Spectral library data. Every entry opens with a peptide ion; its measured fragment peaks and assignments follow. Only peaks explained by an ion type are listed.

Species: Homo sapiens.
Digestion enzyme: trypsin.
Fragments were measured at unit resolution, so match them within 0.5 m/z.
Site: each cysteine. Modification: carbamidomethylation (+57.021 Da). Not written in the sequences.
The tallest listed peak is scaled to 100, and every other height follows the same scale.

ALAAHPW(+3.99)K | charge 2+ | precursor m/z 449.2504
147.0 2 y1
157.1 11 a2
185.2 13 b2
256.2 11 b3
286.2 4 y4^2+
337.2 5 y2
357.3 51 y6^2+
434.3 38 y3
440.0 100 precursor-H2O^2+
571.3 13 y4
572.3 4 y4 isotope
642.4 21 y5
643.5 6 y5 isotope
713.4 46 y6
714.4 24 y6 isotope
751.6 12 b7
752.4 4 b7 isotope
Est. probability: 90%